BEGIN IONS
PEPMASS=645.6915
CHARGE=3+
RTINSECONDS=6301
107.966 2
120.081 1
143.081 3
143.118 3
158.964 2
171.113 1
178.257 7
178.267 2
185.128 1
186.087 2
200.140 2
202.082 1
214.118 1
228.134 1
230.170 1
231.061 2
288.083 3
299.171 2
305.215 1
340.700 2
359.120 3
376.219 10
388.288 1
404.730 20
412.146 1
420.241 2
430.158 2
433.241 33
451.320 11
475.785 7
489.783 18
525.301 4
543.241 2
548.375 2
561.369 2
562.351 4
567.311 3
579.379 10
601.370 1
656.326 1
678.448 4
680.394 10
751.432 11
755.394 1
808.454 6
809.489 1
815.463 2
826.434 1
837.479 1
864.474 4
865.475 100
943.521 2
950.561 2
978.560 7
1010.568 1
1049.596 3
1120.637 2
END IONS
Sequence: DDGAAILVAVSNMVQK[+304.2071]
Probability: 90%
Modified residues: a TMTpro tag on K16 | Precursor error: +3.1 ppm | Explained intensity: 15% | Cleavages seen: 13 of 15 | Protein match: NADH-ubiquinone oxidoreductase 75 kDa subunit, mitochondrial (Ndufs1, Q91VD9) | Position in protein: 484-499 | Organism: Mus musculus | Neutral mass: 1934.053 Da | Stretches of unproven order: S11-N12
Annotated peaks:
451.320,y1
579.379,y2
678.448,y3
562.351,y2-NH3
288.083,b3
359.120,b4
430.158,b5
543.241,b6
231.061,b2
561.369,y2-H2O
656.326,b7
305.215,cleaved tag
809.489,y4
826.434,b9
412.146,b5-H2O
1010.568,y6
755.394,b8

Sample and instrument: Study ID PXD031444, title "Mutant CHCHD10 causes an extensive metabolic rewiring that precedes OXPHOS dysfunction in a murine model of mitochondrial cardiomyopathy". The analysed material came from Mus musculus. Sample conditions: material: heart. Peptides were generated by digestion with trypsin. Spectra from Orbitrap Fusion Lumos, fragmentation method HCD.